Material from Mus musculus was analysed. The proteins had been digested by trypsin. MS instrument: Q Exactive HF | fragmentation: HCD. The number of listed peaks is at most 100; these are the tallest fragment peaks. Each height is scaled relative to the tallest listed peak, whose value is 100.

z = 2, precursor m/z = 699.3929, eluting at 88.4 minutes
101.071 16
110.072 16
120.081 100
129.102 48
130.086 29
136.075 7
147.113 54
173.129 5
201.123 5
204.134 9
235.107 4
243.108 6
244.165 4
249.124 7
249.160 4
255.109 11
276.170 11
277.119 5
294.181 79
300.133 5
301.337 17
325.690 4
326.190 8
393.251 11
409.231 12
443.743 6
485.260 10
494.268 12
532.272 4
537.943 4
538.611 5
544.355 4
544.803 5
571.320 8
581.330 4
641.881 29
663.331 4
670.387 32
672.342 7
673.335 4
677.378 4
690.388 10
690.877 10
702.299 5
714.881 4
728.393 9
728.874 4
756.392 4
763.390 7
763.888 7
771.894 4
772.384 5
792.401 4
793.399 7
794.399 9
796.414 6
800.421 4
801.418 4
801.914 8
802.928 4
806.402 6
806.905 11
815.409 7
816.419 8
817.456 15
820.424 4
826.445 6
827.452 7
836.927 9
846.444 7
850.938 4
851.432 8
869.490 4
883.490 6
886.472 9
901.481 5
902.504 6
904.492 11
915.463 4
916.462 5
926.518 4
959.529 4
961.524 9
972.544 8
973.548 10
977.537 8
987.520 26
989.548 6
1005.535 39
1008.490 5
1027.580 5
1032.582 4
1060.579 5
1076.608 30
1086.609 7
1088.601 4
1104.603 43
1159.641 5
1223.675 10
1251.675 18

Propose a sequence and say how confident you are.
DRVTVVFSTVFK (firm)

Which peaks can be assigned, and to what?
120.081,imm. F
129.102,y1-H2O
130.086,y1-NH3
147.113,y1
173.129,internal VT-CO
201.123,internal VT
235.107,internal FS
255.109,b2-NH3
276.170,y2-H2O
294.181,y2
393.251,y3
409.231,b7 2+
443.743,b8-H2O 2+
494.268,b9-H2O 2+
571.320,b5
581.330,y5
641.881,y11 2+
670.387,b6
690.388,prec-H2O 2+
690.877,prec-NH3 2+
728.393,y6
817.456,b7
886.472,b8-H2O
904.492,b8
977.537,a9
987.520,b9-H2O
1005.535,b9
1027.580,y9
1076.608,a10
1104.603,b10
1223.675,a11
1251.675,b11

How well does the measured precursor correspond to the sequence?
The expected m/z is 699.3930, making the error -0.1 ppm.